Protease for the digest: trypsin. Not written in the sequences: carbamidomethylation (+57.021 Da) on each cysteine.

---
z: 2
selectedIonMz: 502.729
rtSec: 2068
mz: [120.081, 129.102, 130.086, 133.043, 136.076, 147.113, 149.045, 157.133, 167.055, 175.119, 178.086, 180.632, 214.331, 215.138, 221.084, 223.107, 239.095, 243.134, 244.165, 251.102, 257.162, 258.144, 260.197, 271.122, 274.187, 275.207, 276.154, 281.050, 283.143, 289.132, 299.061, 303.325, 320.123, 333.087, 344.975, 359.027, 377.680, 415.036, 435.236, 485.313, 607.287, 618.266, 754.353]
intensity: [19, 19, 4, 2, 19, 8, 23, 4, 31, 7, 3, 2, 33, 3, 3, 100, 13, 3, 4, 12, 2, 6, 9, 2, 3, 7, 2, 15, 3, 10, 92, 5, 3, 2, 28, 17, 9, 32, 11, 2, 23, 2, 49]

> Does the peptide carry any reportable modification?
Negative.

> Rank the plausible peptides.
#1 SYFGDCKK	0.95

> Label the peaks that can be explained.
147.113 = y(1)+ +K | 275.207 = y(2)+ +K | 435.236 = y(3)+ +C | 607.287 = y(5)+ +GD | 754.353 = y(6)+ +F | 377.680 = y(6)++ | 251.102 = b(2)+ +SY | 129.102 = y(1)-H2O+ | 130.086 = y(1)-NH3+ | 223.107 = a(2)+ | 289.132 = int(CK) | 320.123 = int(FGD) | 333.087 = int(GDC) | 120.081 = imm F | 133.043 = imm C(cam) | 136.076 = imm Y

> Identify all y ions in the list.
y1, y2, y3, y5 and y6.

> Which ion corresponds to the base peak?
m/z 223.107 is labelled a(2)+, which refers to the first 2 residues (SY), charge 1+, minus CO.